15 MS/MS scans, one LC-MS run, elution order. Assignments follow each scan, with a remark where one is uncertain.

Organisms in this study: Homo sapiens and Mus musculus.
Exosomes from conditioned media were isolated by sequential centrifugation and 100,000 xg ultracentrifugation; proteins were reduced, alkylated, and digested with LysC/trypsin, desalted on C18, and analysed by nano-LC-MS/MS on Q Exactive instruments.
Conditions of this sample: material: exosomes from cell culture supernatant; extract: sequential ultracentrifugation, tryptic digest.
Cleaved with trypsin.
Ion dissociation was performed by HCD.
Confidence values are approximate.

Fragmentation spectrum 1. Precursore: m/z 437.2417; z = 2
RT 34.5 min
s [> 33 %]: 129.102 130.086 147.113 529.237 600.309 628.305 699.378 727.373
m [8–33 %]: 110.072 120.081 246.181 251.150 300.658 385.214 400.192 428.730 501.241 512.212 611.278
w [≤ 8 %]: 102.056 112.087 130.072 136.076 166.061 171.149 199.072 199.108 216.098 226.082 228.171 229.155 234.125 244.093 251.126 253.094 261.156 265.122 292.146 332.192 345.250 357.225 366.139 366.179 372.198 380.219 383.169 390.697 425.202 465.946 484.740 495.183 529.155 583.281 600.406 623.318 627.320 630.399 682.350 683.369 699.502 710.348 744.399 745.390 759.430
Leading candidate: NEREVVK
Reliability: 0.99
Mods: none
Matched intensity: 81%
Cleavage: one end was not made by the enzyme
Annotated peaks: 147.11 -> y1, 246.18 -> y2, 345.25 -> y3, 630.40 -> y5, 759.43 -> y6, 380.22 -> y6²⁺, 244.09 -> b2, 400.19 -> b3, 529.24 -> b4, 265.12 -> b4²⁺, 628.31 -> b5, 727.37 -> b6, 129.10 -> y1-H2O, 130.09 -> y1-NH3, 228.17 -> y2-H2O, 229.16 -> y2-NH3, 226.08 -> b2-H2O, 383.17 -> b3-NH3, 512.21 -> b4-NH3, 611.28 -> b5-NH3, 710.35 -> b6-NH3, 216.10 -> a2, 372.20 -> a3, 501.24 -> a4, 600.31 -> a5, 699.38 -> a6, 428.73 -> p-NH3²⁺, 102.06 -> imm E, 112.09 -> imm R-NH3

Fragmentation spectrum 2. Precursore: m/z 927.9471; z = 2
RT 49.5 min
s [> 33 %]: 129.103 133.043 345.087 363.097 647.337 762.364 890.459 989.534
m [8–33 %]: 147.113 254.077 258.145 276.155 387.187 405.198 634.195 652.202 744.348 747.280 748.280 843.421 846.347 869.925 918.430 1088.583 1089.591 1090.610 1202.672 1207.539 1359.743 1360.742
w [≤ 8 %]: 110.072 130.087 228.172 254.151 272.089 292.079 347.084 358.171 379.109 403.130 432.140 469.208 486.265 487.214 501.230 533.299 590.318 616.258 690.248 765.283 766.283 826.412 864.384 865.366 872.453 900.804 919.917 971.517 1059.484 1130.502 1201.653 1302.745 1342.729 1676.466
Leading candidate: DSC[Carbamidomethyl]MGTLVVKN[Deamidated]GGKEEK selected as M+2
Reliability: 0.90
Mods: carbamidomethylation on C3 and deamidation on N11
Matched intensity: 82%
Annotated peaks: 147.11 -> y1, 276.16 -> y2, 405.20 -> y3, 533.30 -> y4, 590.32 -> y5, 647.34 -> y6, 762.36 -> y7, 890.46 -> y8, 989.53 -> y9, 1088.58 -> y10, 1302.75 -> y12, 1359.74 -> y13, 363.10 -> b3, 652.20 -> b6, 765.28 -> b7, 129.10 -> y1-H2O, 130.09 -> y1-NH3, 258.15 -> y2-H2O, 387.19 -> y3-H2O, 744.35 -> y7-H2O, 872.45 -> y8-H2O, 971.52 -> y9-H2O, 486.27 -> y9-H2O²⁺, 1342.73 -> y13-NH3, 345.09 -> b3-H2O, 634.20 -> b6-H2O, 747.28 -> b7-H2O, 846.35 -> b8-H2O, 918.43 -> p-NH3²⁺, 228.17 -> internal-VK, 292.08 -> internal-C[Carbamidomethyl]M, 358.17 -> internal-KN[Deamidated]GG, 379.11 -> internal-SC[Carbamidomethyl]M, 133.04 -> imm C(cam), 748.28 -> b7-H2O+i, 766.28 -> b7+i, 1089.59 -> y10+i, 1360.74 -> y13+i

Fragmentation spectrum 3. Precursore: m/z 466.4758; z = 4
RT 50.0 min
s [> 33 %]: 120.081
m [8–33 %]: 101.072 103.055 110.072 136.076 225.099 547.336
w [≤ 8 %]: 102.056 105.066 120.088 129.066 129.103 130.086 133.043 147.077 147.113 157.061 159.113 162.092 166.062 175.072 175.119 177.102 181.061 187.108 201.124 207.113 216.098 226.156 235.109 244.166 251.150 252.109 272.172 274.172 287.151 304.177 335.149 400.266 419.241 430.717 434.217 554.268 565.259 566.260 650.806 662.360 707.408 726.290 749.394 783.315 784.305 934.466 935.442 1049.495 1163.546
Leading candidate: FSSQIHNN[Deamidated]GQSDFRPK
Reliability: 0.90
Alternatives: FSSQIHN[Deamidated]NGQSDFRPK 0.05
Mods: deamidation on N8
Matched intensity: 66%
Annotated peaks, assuming the first: 147.11 -> y1, 244.17 -> y2, 400.27 -> y3, 547.34 -> y4, 274.17 -> y4²⁺, 662.36 -> y5, 749.39 -> y6, 934.47 -> y8, 1049.50 -> y9, 1163.55 -> y10, 650.81 -> y11²⁺, 235.11 -> b2, 129.10 -> y1-H2O, 130.09 -> y1-NH3, 226.16 -> y2-H2O, 430.72 -> y7-NH3²⁺, 207.11 -> a2, 147.08 -> internal-SS-CO, 157.06 -> internal-SS-H2O, 175.07 -> internal-SS, 216.10 -> internal-SQ, 251.15 -> internal-IH, 252.11 -> internal-HN, 304.18 -> internal-FR, 101.07 -> imm Q, 110.07 -> imm H, 120.08 -> imm F

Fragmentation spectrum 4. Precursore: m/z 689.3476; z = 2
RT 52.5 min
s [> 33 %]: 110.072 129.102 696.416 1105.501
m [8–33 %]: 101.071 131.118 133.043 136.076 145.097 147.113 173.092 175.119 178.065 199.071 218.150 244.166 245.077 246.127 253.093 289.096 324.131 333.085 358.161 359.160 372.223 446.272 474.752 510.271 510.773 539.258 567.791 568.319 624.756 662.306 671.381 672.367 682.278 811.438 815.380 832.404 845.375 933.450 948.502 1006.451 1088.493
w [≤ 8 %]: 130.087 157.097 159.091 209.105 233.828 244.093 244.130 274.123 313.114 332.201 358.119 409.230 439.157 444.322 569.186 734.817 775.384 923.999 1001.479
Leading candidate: TAADAHDPARPGAK
Reliability: 0.99
Mods: none
Matched intensity: 42%
Cleavage: one end was not made by the enzyme
Annotated peaks: 147.11 -> y1, 218.15 -> y2, 372.22 -> y4, 696.42 -> y7, 811.44 -> y8, 948.50 -> y9, 474.75 -> y9²⁺, 510.27 -> y10²⁺, 567.79 -> y11²⁺, 173.09 -> b2, 244.13 -> b3, 359.16 -> b4, 682.28 -> b7, 129.10 -> y1-H2O, 130.09 -> y1-NH3, 145.10 -> a2, 324.13 -> internal-DAH, 439.16 -> internal-DAHD, 110.07 -> imm H

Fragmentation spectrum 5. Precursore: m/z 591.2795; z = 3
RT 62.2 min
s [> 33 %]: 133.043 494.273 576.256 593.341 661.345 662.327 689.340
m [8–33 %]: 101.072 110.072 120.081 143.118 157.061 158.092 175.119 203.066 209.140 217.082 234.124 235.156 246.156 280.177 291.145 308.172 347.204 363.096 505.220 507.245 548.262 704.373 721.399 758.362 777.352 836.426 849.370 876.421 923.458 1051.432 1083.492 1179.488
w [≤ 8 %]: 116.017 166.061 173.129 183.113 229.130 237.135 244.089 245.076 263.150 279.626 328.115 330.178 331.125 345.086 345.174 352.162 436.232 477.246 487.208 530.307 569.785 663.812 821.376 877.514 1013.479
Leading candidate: RTC[Carbamidomethyl]SALC[Carbamidomethyl]SGQVFTQ[Deamidated]R
Reliability: 0.55
Alternatives: RTC[Carbamidomethyl]SALC[Carbamidomethyl]SGQ[Deamidated]VFTQR 0.35
Annotated peaks, assuming the first: 175.12 -> y1, 836.43 -> y7, 923.46 -> y8, 1083.49 -> y9, 505.22 -> b4, 576.26 -> b5, 689.34 -> b6, 345.17 -> b6²⁺, 849.37 -> b7, 158.09 -> y1-NH3, 487.21 -> b4-H2O, 279.63 -> b5-H2O²⁺, 548.26 -> a5, 661.35 -> a6, 821.38 -> a7, 101.07 -> imm Q, 120.08 -> imm F, 133.04 -> imm C(cam)

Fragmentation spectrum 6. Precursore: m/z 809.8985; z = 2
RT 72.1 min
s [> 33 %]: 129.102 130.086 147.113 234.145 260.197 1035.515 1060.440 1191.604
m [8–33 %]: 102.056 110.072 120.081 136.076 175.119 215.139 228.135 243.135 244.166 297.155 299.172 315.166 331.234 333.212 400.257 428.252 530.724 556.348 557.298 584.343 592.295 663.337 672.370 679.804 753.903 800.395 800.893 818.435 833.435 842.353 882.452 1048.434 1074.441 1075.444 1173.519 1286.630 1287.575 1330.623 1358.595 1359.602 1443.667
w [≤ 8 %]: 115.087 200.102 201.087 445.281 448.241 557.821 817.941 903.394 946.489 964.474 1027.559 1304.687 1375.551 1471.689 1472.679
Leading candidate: EEMDRAQAELNALK selected as M+1
Reliability: 0.75
Annotated peaks: 147.11 -> y1, 260.20 -> y2, 331.23 -> y3, 445.28 -> y4, 1060.44 -> b9, 530.72 -> b9²⁺, 1173.52 -> b10, 1287.58 -> b11, 1358.60 -> b12, 679.80 -> b12²⁺, 1471.69 -> b13, 129.10 -> y1-H2O, 130.09 -> y1-NH3, 428.25 -> y4-NH3, 842.35 -> b7-H2O, 102.06 -> a1, 800.40 -> p-H2O²⁺, 800.89 -> p-NH3²⁺, 299.17 -> internal-LNA, 1359.60 -> b12+i

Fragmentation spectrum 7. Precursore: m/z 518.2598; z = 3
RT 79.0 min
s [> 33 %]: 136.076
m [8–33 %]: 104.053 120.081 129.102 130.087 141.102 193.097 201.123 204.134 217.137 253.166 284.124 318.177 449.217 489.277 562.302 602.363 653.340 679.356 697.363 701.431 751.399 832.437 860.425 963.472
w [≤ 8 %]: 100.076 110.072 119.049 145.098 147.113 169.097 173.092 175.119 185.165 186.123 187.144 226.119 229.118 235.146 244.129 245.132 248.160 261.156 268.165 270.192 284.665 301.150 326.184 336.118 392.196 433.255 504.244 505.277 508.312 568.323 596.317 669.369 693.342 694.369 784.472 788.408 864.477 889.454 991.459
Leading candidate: IRYYTYMIM[Carbamidomethyl]NK
Reliability: 0.60
Alternatives: IRYYTYM[Carbamidomethyl]IMNK 0.05
Annotated peaks, assuming the first: 147.11 -> y1, 261.16 -> y2, 449.22 -> y3, 562.30 -> y4, 693.34 -> y5, 270.19 -> b2, 433.26 -> b3, 596.32 -> b4, 697.36 -> b5, 860.43 -> b6, 991.46 -> b7, 129.10 -> y1-H2O, 130.09 -> y1-NH3, 244.13 -> y2-NH3, 253.17 -> b2-NH3, 679.36 -> b5-H2O, 568.32 -> a4, 669.37 -> a5, 832.44 -> a6, 963.47 -> a7, 217.14 -> internal-MI-CO, 245.13 -> internal-MI, 104.05 -> imm M, 136.08 -> imm Y

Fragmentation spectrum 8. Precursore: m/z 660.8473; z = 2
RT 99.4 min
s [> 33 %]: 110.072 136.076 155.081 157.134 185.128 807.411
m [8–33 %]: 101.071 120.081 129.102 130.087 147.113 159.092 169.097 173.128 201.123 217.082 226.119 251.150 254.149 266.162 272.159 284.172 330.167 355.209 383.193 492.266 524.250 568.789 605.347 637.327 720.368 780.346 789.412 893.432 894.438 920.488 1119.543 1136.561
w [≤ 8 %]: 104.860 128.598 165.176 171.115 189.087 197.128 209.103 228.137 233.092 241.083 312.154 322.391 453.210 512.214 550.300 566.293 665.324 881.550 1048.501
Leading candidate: ALSELSDLHAHK
Reliability: 0.99
Mods: none
Matched intensity: 64%
Cleavage: one end was not made by the enzyme
Annotated peaks: 147.11 -> y1, 284.17 -> y2, 355.21 -> y3, 492.27 -> y4, 605.35 -> y5, 720.37 -> y6, 807.41 -> y7, 920.49 -> y8, 1136.56 -> y10, 568.79 -> y10²⁺, 185.13 -> b2, 272.16 -> b3, 129.10 -> y1-H2O, 130.09 -> y1-NH3, 266.16 -> y2-H2O, 789.41 -> y7-H2O, 1119.54 -> y10-NH3, 254.15 -> b3-H2O, 383.19 -> b4-H2O, 157.13 -> a2, 173.13 -> internal-LS-CO, 189.09 -> internal-SE-CO, 201.12 -> internal-LS, 209.10 -> internal-HA, 217.08 -> internal-SE, 251.15 -> internal-LH, 312.15 -> internal-LSE-H2O, 330.17 -> internal-LSE, 453.21 -> internal-SDLH, 110.07 -> imm H

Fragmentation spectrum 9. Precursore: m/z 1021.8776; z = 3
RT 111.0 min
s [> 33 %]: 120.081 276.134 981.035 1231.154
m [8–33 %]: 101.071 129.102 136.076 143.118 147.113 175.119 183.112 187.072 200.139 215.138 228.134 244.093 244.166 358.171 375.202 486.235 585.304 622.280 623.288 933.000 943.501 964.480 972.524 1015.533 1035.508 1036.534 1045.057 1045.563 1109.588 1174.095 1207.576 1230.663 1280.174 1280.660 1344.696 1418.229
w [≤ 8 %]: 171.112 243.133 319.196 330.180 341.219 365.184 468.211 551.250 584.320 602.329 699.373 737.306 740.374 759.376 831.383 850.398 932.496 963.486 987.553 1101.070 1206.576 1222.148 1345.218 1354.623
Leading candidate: QVFQVLEEQPPGTLVGTIQTRPGFTYR selected as M+2
Reliability: 0.90
Mods: none
Matched intensity: 62%
Annotated peaks: 175.12 -> y1, 740.37 -> y6, 932.50 -> y17²⁺, 981.04 -> y18²⁺, 1045.06 -> y19²⁺, 1109.59 -> y20²⁺, 1174.10 -> y21²⁺, 1230.66 -> y22²⁺, 1280.17 -> y23²⁺, 228.13 -> b2, 375.20 -> b3, 602.33 -> b5, 972.52 -> y18-NH3²⁺, 1036.53 -> y19-NH3²⁺, 1101.07 -> y20-NH3²⁺, 1222.15 -> y22-NH3²⁺, 358.17 -> b3-NH3, 486.24 -> b4-NH3, 584.32 -> b5-H2O, 585.30 -> b5-NH3, 101.07 -> a1, 200.14 -> a2, 1015.53 -> p-NH3³⁺, 215.14 -> internal-TL, 243.13 -> internal-LE, 276.13 -> internal-FQ, 341.22 -> internal-QVL, 120.08 -> imm F, 136.08 -> imm Y, 933.00 -> y17²⁺+i, 1045.56 -> y19²⁺+i

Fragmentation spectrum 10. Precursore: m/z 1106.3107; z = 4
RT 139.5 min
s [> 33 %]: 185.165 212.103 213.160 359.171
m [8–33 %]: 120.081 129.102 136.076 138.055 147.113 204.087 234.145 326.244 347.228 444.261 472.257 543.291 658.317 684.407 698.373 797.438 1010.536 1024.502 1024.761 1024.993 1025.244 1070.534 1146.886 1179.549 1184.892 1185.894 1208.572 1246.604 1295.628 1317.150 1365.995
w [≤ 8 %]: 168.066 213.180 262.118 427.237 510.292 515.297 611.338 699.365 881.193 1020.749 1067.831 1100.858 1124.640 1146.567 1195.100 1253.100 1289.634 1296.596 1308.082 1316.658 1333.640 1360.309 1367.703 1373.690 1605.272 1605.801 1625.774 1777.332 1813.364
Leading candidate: VILPNFLANGGDGFQMIKDELLRHDSGDQ[Deamidated]DINVVSTYISK selected as M+2
Reliability: 0.35
Alternatives: VILPNFLAN[Deamidated]GGDGFQMIKDELLRHDSGDQDINVVSTYISK selected as M+2 0.30; VILPNFLANGGDGFQMIKDELLRHDSGDQDIN[Deamidated]VVSTYISK selected as M+2 0.20
Annotated peaks, assuming the first: 147.11 -> y1, 234.15 -> y2, 347.23 -> y3, 510.29 -> y4, 611.34 -> y5, 698.37 -> y6, 797.44 -> y7, 1010.54 -> y9, 1367.70 -> y12, 1253.10 -> y22²⁺, 1317.15 -> y23²⁺, 1373.69 -> y24²⁺, 1605.27 -> y28²⁺, 1070.53 -> y28³⁺, 1146.89 -> y31³⁺, 1184.89 -> y32³⁺, 1208.57 -> y33³⁺, 1024.50 -> y37⁴⁺, 213.16 -> b2, 326.24 -> b3, 684.41 -> b6, 129.10 -> y1-H2O, 185.17 -> a2, 212.10 -> internal-PN, 262.12 -> internal-NF, 359.17 -> internal-PNF, 472.26 -> internal-LPNF, 543.29 -> internal-PNFLA, 120.08 -> imm F, 136.08 -> imm Y, 1024.76 -> y37⁴⁺+i

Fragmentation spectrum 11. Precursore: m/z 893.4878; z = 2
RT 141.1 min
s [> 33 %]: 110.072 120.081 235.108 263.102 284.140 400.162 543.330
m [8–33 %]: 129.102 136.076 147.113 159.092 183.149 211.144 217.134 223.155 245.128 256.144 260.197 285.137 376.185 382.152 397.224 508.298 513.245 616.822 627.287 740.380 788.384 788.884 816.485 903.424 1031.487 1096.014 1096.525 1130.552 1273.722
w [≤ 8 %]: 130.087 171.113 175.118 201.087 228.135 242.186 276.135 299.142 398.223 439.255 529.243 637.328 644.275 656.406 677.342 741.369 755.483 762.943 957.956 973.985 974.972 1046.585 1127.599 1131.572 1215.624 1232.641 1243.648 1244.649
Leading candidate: none found

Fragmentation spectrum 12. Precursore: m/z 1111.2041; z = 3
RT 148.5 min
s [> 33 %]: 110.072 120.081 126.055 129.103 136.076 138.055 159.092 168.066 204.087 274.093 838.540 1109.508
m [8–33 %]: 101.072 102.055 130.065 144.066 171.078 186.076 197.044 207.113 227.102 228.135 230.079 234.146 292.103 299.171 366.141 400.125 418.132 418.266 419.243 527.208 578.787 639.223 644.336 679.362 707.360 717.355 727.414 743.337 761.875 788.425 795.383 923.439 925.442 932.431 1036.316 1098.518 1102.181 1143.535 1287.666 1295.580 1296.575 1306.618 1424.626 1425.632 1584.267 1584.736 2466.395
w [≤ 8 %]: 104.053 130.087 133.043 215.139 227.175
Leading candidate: QRFQFPPSWLYIDNIEGEWGAFNDIMR selected as M+2
Reliability: 0.85
Mods: none
Matched intensity: 39%
Annotated peaks: 419.24 -> y3, 795.38 -> y6, 923.44 -> y8, 1109.51 -> y9, 1295.58 -> y11, 1424.63 -> y12, 707.36 -> b5, 1287.67 -> b10, 644.34 -> b10²⁺, 578.79 -> b9-H2O²⁺, 717.36 -> b11-NH3²⁺, 101.07 -> a1, 679.36 -> a5, 102.06 -> imm E, 104.05 -> imm M, 120.08 -> imm F, 136.08 -> imm Y, 159.09 -> imm W, 1296.58 -> y11+i, 1425.63 -> y12+i

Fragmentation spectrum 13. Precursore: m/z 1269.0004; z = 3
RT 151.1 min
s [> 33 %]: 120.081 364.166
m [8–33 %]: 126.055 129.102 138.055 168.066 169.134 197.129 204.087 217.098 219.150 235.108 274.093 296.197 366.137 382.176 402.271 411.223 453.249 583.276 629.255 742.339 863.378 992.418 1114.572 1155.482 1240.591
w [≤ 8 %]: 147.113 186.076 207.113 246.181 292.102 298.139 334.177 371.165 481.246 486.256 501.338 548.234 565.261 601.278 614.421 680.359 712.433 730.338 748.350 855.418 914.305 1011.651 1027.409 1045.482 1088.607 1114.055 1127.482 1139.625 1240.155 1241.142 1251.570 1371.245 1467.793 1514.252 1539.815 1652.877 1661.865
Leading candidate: FSFVPVVDGDFLSDTPEALINAGDFHGLQVLVGVVK selected as M+3
Reliability: 0.85
Alternatives: FSFVPVVDGDFLSDTPEALIN[Deamidated]AGDFHGLQVLVGVVK selected as M+2 0.05
Mods: none
Matched intensity: 46%
Annotated peaks, assuming the first: 147.11 -> y1, 246.18 -> y2, 402.27 -> y4, 501.34 -> y5, 614.42 -> y6, 1011.65 -> y10, 1088.61 -> y21²⁺, 1240.16 -> y24²⁺, 235.11 -> b2, 382.18 -> b3, 481.25 -> b4, 129.10 -> y1-H2O, 217.10 -> b2-H2O, 364.17 -> b3-H2O, 207.11 -> a2, 453.25 -> a4, 296.20 -> internal-VPV, 298.14 -> internal-PEA, 334.18 -> internal-SFV, 411.22 -> internal-PVVD, 120.08 -> imm F

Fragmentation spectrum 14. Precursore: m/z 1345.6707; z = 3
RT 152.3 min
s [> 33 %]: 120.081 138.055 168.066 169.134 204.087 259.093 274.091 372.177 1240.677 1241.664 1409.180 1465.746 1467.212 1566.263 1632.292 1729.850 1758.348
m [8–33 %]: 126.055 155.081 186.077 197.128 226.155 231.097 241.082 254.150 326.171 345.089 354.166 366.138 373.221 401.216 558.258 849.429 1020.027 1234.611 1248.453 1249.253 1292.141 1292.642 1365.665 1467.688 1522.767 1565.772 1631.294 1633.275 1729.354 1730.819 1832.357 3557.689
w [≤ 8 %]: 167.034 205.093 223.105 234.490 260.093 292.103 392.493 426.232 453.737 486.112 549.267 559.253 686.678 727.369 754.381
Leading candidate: EEIFGPVMSILSFDTEAEVLERANDTTFGLAAGVFTR selected as M+2
Reliability: 0.90
Mods: none
Matched intensity: 42%
Annotated peaks: 1240.68 -> y12, 1234.61 -> y23²⁺, 1292.14 -> y24²⁺, 1365.67 -> y25²⁺, 1409.18 -> y26²⁺, 1465.75 -> y27²⁺, 1631.29 -> y30²⁺, 1729.35 -> y32²⁺, 259.09 -> b2, 372.18 -> b3, 1565.77 -> b14, 1522.77 -> y15-H2O, 241.08 -> b2-H2O, 354.17 -> b3-H2O, 558.26 -> b5-H2O, 754.38 -> b7-H2O, 231.10 -> a2, 254.15 -> internal-GPV, 401.22 -> internal-FGPV, 120.08 -> imm F, 1292.64 -> y24²⁺+i, 1729.85 -> y32²⁺+i

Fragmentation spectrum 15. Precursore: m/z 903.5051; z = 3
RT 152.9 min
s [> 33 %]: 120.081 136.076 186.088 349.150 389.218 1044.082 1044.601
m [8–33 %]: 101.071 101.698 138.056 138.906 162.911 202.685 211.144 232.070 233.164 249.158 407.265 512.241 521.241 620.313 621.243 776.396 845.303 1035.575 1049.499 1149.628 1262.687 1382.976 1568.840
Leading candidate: ANYLASPPLVIAYAIAGTIRIDFEK selected as M+2
Reliability: 0.60
Annotated peaks: 1149.63 -> y10, 1262.69 -> y11, 1044.08 -> y19²⁺, 186.09 -> b2, 349.15 -> b3, 620.31 -> b6, 1035.58 -> y19-NH3²⁺, 211.14 -> internal-PL, 407.27 -> internal-PPLV, 120.08 -> imm F, 136.08 -> imm Y